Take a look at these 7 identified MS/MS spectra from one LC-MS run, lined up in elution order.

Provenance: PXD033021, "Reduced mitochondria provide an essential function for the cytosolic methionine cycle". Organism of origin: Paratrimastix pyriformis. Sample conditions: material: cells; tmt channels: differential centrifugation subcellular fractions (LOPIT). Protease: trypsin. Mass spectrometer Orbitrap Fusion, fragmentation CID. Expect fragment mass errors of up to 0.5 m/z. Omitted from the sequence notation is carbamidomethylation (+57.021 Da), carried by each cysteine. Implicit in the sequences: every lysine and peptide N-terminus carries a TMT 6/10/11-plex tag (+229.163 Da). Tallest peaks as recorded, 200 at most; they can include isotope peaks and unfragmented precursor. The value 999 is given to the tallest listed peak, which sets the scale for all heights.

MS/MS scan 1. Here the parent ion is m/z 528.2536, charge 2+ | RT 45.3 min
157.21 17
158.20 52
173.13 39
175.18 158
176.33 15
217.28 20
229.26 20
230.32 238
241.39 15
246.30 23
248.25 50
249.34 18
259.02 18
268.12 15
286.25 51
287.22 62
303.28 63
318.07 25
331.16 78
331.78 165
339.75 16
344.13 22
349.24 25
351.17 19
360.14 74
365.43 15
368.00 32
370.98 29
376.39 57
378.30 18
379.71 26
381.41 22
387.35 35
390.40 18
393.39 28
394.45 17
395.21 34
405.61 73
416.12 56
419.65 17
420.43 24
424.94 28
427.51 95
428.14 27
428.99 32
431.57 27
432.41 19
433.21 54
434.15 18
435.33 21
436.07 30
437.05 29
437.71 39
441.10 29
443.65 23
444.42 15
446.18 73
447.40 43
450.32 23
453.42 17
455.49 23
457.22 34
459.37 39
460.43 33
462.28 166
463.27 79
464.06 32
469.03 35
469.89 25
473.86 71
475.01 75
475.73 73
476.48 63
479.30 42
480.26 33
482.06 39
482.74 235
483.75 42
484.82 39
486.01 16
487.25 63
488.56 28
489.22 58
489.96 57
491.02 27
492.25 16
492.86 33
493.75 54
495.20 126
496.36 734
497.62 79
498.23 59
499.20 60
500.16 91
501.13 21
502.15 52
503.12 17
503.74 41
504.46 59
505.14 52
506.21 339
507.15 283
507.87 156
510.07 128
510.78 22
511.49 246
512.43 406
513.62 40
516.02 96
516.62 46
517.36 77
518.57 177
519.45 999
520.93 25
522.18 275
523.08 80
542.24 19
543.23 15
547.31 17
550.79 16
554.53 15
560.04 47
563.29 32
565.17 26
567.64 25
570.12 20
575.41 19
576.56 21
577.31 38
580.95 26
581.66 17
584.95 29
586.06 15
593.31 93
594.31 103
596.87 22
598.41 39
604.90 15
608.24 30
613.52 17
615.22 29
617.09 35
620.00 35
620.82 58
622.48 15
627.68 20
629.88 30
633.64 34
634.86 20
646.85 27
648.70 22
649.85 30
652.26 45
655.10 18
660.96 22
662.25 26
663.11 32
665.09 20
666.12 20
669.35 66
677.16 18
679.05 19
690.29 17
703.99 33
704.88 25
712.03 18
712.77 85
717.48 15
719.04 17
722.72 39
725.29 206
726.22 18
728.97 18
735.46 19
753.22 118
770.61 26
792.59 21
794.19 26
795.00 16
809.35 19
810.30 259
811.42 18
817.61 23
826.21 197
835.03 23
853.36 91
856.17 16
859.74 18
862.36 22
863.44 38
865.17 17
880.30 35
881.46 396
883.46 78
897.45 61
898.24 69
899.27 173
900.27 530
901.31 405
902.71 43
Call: TMMCGAR, very strong, 99%
Mass error: +0.2 ppm
Marked peaks:
  175.18 y1
  594.31 y5
  725.29 y6
  462.28 b2
  593.31 b3
  753.22 b4
  810.30 b5
  881.46 b6
  863.44 b6-H2O
  853.36 a6
  519.45 prec-H2O^2+
  726.22 y6 13C
  811.42 b5 13C

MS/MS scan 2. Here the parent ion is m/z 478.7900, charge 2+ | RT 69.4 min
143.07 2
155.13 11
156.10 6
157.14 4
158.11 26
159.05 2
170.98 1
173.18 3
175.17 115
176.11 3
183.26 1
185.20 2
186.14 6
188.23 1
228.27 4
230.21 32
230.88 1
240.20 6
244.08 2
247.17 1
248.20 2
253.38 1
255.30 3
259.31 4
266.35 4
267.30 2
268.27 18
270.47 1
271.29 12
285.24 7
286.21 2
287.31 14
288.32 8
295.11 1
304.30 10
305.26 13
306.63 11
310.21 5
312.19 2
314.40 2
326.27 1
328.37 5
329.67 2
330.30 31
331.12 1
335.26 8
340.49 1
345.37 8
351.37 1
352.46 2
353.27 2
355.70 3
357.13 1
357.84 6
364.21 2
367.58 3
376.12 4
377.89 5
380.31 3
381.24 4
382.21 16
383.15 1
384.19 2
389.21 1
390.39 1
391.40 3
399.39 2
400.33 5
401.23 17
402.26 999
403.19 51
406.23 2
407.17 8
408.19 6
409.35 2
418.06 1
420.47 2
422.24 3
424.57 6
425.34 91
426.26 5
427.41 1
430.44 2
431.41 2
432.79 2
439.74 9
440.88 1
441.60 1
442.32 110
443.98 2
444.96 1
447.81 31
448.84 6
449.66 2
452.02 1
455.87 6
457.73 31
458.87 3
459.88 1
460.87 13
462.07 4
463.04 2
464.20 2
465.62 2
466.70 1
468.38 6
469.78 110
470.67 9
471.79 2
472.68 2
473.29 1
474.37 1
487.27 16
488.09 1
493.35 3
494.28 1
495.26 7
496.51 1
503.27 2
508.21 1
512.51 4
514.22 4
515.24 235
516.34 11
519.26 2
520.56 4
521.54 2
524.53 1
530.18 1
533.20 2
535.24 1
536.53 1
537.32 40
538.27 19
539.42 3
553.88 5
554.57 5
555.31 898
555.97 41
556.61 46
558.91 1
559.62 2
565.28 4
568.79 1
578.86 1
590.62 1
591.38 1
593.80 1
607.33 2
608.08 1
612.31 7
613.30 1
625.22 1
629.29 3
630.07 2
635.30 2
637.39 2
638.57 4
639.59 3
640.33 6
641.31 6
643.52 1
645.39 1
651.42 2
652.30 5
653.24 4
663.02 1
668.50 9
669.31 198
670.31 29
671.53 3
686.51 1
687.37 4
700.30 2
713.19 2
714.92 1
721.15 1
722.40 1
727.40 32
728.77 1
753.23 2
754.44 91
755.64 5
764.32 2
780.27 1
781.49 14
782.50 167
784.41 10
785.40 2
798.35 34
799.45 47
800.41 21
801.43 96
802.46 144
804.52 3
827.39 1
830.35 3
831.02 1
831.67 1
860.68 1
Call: GDIPGIR, very strong, 98%
Mass error: +0.1 ppm
Marked peaks:
  175.17 y1
  442.32 y4
  555.31 y5
  402.26 b2
  515.24 b3
  669.31 b5
  782.50 b6
  158.11 y1-NH3
  425.34 y4-NH3
  537.32 y5-H2O
  754.44 a6
  469.78 prec-H2O^2+
  403.19 b2 13C
  426.26 y4-NH3 13C
  516.34 b3 13C
  538.27 y5-H2O 13C

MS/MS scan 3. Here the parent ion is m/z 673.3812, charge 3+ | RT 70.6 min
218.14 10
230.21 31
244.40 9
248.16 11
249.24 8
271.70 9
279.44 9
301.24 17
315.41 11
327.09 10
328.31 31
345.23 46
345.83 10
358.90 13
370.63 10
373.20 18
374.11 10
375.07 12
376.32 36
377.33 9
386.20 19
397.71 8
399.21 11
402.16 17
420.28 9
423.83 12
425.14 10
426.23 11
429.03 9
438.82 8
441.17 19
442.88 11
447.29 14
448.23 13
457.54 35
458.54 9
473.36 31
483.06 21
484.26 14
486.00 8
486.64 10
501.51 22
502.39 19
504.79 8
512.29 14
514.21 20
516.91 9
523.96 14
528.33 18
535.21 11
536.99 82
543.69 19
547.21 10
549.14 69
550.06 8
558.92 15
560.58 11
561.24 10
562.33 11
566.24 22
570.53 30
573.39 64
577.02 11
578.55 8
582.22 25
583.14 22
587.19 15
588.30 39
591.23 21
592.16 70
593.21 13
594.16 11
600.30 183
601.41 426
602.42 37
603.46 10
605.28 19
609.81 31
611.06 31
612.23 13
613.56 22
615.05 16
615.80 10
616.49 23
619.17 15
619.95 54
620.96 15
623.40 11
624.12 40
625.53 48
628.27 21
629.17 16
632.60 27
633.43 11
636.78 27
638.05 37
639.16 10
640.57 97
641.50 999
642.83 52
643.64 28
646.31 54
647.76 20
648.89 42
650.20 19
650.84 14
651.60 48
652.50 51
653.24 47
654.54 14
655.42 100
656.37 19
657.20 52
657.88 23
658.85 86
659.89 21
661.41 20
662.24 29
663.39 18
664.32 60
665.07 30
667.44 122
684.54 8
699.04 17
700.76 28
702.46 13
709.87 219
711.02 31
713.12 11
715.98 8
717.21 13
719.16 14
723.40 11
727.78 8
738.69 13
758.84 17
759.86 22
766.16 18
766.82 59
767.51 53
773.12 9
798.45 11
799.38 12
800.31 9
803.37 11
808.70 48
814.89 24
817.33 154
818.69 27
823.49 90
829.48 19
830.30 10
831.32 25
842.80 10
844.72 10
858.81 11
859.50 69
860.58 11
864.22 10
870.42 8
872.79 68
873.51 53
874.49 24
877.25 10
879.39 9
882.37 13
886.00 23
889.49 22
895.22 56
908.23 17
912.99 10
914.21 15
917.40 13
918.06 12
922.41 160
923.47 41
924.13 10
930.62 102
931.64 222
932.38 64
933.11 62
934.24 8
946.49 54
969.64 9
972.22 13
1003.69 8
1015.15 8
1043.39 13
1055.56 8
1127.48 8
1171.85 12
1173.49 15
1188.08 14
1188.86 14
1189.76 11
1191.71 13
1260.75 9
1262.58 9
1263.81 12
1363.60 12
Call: ATVSNDEKDNLVVR, very strong, 99%
Mass error: +0.4 ppm
Marked peaks:
  600.30 y5
  536.99 y7^2+
  601.41 y8^2+
  658.85 y9^2+
  859.50 y13^2+
  588.30 b4
  817.33 b6
  946.49 b7
  652.50 b8^2+
  709.87 b9^2+
  823.49 b11^2+
  922.41 b13^2+
  473.36 a3
  667.44 prec-H2O^3+

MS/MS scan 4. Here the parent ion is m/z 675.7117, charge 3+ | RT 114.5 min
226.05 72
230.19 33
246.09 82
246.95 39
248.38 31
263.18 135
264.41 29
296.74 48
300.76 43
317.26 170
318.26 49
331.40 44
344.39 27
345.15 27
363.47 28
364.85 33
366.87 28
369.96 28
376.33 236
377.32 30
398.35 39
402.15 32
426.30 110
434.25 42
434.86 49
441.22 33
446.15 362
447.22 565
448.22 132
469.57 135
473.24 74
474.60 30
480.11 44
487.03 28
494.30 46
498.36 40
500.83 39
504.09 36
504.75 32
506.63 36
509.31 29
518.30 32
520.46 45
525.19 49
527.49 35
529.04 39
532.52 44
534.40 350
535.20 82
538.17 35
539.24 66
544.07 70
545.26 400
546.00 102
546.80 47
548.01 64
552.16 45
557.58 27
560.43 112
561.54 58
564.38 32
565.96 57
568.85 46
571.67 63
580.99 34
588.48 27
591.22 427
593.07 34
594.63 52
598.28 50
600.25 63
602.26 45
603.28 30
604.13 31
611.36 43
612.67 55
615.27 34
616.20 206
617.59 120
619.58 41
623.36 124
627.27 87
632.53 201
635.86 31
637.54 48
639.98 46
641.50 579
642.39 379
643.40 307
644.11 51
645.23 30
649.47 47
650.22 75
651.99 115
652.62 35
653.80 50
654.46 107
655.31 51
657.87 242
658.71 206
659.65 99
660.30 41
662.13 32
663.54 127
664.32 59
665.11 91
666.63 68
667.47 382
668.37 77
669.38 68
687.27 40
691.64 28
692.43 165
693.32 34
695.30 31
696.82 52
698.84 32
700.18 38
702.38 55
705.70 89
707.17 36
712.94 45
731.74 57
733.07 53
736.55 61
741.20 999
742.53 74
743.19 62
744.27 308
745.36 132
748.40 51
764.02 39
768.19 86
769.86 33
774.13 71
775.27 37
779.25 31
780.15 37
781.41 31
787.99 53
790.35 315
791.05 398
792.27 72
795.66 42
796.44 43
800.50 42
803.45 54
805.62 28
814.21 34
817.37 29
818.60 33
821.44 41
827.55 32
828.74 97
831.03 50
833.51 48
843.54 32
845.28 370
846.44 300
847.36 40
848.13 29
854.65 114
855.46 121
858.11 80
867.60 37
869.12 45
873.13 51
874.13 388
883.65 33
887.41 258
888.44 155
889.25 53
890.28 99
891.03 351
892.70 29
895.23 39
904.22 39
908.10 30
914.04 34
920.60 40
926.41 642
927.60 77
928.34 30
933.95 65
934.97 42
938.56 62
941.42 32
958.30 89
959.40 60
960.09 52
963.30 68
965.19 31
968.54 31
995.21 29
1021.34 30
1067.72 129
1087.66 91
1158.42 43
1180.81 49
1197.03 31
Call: TPTLPQAEITQAVEAAR, very strong, 99%
Mass error: +1.4 ppm
Marked peaks:
  246.09 y2
  317.26 y3
  446.15 y4
  545.26 y5
  616.20 y6
  744.27 y7
  845.28 y8
  958.30 y9
  1087.66 y10
  692.43 y13^2+
  938.56 b7
  534.40 b8^2+
  591.22 b9^2+
  641.50 b10^2+
  705.70 b11^2+
  741.20 b12^2+
  790.35 b13^2+
  855.46 b14^2+
  890.28 b15^2+
  926.41 b16^2+
  632.53 b10-H2O^2+
  745.36 y7 13C
  959.40 y9 13C

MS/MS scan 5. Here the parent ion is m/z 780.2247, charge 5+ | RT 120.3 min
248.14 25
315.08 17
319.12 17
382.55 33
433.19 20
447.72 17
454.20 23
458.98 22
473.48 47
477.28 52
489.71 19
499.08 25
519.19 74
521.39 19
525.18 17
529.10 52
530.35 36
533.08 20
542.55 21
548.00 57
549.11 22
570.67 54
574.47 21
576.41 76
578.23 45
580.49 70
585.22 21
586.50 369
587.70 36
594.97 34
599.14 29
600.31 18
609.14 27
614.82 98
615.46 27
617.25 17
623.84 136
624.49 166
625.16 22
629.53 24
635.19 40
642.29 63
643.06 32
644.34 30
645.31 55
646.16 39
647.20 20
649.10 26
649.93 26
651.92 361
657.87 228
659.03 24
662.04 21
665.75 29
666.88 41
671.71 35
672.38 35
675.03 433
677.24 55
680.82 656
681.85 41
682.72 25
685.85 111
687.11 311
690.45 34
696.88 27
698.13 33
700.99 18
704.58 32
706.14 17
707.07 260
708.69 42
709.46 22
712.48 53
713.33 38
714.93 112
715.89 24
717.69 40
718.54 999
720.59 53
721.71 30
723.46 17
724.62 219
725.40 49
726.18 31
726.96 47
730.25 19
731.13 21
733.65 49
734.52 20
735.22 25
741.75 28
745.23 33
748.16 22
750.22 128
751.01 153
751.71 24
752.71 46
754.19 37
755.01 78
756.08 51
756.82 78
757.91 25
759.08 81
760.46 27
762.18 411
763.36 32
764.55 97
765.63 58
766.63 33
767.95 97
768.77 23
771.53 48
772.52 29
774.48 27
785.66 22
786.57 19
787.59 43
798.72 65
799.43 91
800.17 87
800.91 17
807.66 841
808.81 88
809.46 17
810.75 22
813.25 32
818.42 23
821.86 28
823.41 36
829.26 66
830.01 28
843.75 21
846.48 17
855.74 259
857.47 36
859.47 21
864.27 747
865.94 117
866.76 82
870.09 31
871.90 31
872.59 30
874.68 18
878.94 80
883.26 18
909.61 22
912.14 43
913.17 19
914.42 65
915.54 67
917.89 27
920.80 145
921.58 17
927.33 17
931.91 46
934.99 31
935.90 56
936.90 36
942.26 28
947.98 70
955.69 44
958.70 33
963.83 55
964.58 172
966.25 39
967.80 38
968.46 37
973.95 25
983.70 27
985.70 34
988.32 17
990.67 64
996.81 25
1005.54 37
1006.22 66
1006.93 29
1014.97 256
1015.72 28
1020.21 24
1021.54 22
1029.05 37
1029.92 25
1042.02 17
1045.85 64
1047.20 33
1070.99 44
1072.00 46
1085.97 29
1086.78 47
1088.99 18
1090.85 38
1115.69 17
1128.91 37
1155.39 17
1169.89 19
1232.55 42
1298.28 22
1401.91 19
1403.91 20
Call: AGYRPPVAMMHNSDITSIINSEQVQSVLRPK, strong, 95%
Mass error: +1.7 ppm
Marked peaks:
  629.53 y3
  707.07 y10^2+
  807.66 y12^2+
  864.27 y13^2+
  920.80 y14^2+
  1014.97 y16^2+
  774.48 b5
  657.87 b16^3+
  687.11 b17^3+
  762.18 b19^3+
  800.17 b20^3+
  724.62 b18^3+ or y4-H2O

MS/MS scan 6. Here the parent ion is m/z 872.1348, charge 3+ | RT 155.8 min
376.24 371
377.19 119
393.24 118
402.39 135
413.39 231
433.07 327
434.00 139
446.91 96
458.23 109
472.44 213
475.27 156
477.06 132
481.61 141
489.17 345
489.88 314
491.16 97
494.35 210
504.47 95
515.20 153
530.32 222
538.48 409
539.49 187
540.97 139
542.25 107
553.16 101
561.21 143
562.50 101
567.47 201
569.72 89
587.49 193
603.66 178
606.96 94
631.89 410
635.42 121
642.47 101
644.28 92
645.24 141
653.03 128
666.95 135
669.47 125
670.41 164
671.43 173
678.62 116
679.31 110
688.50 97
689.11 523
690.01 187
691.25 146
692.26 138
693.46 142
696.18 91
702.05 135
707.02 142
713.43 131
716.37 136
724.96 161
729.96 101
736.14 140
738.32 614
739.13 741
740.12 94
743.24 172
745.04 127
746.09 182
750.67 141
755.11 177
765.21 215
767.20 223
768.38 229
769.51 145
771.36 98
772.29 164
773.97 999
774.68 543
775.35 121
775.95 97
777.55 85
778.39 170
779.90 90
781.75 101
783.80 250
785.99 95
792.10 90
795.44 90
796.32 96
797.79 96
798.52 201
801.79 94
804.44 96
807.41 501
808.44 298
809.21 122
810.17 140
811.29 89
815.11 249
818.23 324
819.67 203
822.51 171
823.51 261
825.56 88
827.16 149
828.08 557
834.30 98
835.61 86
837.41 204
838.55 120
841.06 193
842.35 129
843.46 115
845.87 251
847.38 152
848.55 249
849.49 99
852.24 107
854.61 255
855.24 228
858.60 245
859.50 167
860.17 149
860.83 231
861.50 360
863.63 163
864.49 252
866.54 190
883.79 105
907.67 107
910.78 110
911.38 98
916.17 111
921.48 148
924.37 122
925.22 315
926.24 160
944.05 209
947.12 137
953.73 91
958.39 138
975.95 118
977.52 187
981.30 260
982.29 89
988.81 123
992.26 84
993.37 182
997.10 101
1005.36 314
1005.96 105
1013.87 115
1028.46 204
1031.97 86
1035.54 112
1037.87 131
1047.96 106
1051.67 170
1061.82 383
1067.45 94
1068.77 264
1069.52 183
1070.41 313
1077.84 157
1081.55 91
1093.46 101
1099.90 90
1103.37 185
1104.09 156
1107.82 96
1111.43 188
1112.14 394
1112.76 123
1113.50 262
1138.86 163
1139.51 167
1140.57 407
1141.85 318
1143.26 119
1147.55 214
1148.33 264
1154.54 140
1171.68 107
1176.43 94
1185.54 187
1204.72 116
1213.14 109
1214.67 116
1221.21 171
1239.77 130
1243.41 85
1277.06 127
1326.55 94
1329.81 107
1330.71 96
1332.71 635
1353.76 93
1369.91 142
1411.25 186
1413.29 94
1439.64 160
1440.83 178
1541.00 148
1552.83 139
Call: LDGHVLIVGAGDVASDVCLTAFR, very strong, 99%
Mass error: +1.5 ppm
Marked peaks:
  393.24 y3
  494.35 y4
  866.54 y7
  1139.51 y10
  1353.76 y12
  819.67 y16^2+
  458.23 b2
  864.49 b6
  433.07 b6^2+
  977.52 b7
  489.17 b7^2+
  1204.72 b10
  689.11 b12^2+
  738.32 b13^2+
  773.97 b14^2+
  376.24 b5^2+ or y3-NH3

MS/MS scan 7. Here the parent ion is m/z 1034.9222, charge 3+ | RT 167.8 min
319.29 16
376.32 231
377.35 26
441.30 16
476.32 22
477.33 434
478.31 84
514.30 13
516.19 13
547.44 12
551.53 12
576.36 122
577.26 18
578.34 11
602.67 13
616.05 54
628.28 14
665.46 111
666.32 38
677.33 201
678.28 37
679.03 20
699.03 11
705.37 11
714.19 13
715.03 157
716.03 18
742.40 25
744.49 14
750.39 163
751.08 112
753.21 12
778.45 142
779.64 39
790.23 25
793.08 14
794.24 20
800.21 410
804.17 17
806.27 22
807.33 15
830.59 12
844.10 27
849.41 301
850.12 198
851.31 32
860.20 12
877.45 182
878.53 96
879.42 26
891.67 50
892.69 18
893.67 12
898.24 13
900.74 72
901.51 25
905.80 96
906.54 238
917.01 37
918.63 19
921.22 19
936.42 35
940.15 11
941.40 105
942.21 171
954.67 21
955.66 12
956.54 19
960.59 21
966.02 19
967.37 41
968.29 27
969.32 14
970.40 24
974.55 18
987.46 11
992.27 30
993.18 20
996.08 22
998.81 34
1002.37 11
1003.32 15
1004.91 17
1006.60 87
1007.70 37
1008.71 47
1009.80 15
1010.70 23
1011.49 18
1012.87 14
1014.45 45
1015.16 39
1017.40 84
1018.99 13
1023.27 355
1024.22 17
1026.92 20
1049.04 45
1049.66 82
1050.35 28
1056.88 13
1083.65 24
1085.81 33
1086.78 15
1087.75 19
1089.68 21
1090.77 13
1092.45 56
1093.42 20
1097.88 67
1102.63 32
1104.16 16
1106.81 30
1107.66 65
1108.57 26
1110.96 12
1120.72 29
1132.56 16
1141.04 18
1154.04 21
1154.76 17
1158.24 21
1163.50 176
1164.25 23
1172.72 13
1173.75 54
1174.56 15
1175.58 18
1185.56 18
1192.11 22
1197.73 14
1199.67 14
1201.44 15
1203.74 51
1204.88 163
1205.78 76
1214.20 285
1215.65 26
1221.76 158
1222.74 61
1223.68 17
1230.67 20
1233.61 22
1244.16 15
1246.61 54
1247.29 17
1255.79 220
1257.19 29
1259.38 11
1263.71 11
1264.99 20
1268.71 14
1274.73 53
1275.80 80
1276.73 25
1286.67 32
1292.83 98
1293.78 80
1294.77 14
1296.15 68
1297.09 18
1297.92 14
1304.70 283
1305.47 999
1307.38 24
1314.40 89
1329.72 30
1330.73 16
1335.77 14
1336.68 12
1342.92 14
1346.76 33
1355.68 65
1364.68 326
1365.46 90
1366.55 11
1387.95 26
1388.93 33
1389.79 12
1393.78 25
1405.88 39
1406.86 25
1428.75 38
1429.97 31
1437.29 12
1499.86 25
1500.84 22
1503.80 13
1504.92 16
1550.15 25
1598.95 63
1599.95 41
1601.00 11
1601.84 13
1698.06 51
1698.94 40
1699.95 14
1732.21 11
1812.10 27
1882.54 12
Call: LTCTTAPGAAGVVAVVLANTDLTTVTK, very strong, 99%
Mass error: +1.2 ppm
Marked peaks:
  376.32 y1
  477.33 y2
  576.36 y3
  778.45 y5
  891.67 y6
  1006.60 y7
  1107.66 y8
  1221.76 y9
  1292.83 y10
  1405.88 y11
  877.45 b6
  1102.63 b9
  1173.75 b10
  1230.67 b11
  1329.72 b12
  665.46 b12^2+
  1428.75 b13
  715.03 b13^2+
  1499.86 b14
  750.39 b14^2+
  1598.95 b15
  800.21 b15^2+
  1698.06 b16
  849.41 b16^2+
  905.80 b17^2+
  941.40 b18^2+
  1049.04 b20^2+
  1163.50 b22^2+
  1364.68 b26^2+
  1089.68 y8-H2O
  1203.74 y9-H2O
  1274.73 y10-H2O
  1204.88 b23-H2O^2+
  1304.70 b25-H2O^2+
  677.33 y4 or a4
  377.35 y1 13C
  478.31 y2 13C
  577.26 y3 13C
  779.64 y5 13C
  878.53 b6 13C
  892.69 y6 13C
  1007.70 y7 13C
  1090.77 y8-H2O 13C
  1108.57 y8 13C
  1174.56 b10 13C
  1222.74 y9 13C
  1293.78 y10 13C
  1330.73 b12 13C
  1406.86 y11 13C
  1500.84 b14 13C
  1599.95 b15 13C
  1698.94 b16 13C